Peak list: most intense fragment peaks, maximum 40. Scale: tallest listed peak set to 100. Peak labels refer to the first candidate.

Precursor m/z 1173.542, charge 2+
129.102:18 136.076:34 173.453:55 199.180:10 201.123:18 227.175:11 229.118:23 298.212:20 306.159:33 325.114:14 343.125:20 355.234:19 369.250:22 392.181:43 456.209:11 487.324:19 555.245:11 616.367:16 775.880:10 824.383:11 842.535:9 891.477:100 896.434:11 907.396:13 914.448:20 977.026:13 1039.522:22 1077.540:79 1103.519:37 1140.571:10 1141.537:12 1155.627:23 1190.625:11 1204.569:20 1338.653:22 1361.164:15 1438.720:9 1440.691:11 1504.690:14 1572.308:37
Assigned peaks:
- y9, 1103.519
- y10, 1204.569
- y12, 1504.690
- b2, 229.118
- b3, 392.181
- b4, 555.245
- y1-H2O, 129.102
- y9-CH4SO, 1039.522
- y10-CH4SO, 1140.571
- y12-CH4SO, 1440.691
- b7-H2O, 824.383
- a2, 201.123
- precursor-CH4SO^2, 1141.537
- Y immonium, 136.076
Best hit: DIYYTSVNWTPLHDAM[Oxidation]FEK
ID confidence: fairly high
Modifications: oxidation on M16; Elemental formula: C108H152N24O33S; Calculated monoisotopic mass: 2345.0674 Da; Bond coverage: 6 of 18; Protein's organism: Sulfurospirillum multivorans; Neutral mass: 2345.069 Da

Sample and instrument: Species listed for the study: Sulfurospirillum multivorans and Sulfurospirillum cavolei NBRC 109482. Recorded for this sample: material: cells; extract: crude extract, short SDS gel cleanup. Digestion enzyme: trypsin. The spectra come from Orbitrap Fusion, and fragmentation was by HCD.